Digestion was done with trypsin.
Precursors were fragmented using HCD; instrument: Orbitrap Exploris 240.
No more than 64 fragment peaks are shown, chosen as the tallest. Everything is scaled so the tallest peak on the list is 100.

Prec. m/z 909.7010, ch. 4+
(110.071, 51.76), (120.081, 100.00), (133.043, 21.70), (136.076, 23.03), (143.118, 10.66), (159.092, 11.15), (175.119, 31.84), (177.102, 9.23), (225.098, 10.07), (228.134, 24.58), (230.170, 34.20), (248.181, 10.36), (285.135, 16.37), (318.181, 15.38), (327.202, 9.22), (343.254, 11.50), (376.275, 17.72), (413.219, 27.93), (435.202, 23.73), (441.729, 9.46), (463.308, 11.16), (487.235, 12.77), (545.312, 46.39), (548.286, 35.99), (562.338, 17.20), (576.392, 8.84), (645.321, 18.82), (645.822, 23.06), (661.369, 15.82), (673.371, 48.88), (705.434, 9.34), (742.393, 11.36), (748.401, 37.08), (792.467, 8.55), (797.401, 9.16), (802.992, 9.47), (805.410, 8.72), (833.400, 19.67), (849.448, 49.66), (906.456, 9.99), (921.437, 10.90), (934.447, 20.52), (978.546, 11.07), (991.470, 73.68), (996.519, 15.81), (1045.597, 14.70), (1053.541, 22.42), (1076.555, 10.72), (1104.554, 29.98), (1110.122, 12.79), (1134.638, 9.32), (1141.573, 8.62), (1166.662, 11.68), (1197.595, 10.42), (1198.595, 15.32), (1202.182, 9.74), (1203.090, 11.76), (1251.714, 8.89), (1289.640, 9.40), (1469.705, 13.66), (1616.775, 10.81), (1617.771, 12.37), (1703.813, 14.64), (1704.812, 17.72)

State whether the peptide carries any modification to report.
Yes, this peptide has a TMT 6/10/11-plex tag on the N-terminus and carbamidomethylation on C5.

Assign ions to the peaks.
175.119 = y1 | 435.202 = y3 | 548.286 = y4 | 661.369 = y5 | 748.401 = y6 | 849.448 = y7 | 996.519 = y8 | 1053.541 = y9 | 1197.595 = y11 | 1469.705 = y15 | 1616.775 = y16 | 1703.813 = y17 | 343.254 = b1 | 545.312 = b3 | 673.371 = b4 | 833.400 = b5 | 934.447 = b6 | 991.470 = b7 | 1104.554 = b8 | 1289.640 = b10 | 805.410 = a5 | 906.456 = a6 | 1076.555 = a8 | 225.098 = internal HS | 285.135 = internal FH | 318.181 = internal GFL | 110.071 = imm. H | 120.081 = imm. F | 133.043 = imm. C(cam) | 230.170 = cleaved tag | 1198.595 = y11 isotope | 1617.771 = y16 isotope | 1704.812 = y17 isotope

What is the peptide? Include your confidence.
- [TMT6plex]-LSDQC[Carbamidomethyl]TGLQGFLVFHSFGGGTGSGFTSLLMER - very high

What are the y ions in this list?
y1, y3, y4, y5, y6, y7, y8, y9, y11, y15, y16 and y17.

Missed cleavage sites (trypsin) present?
No site was missed.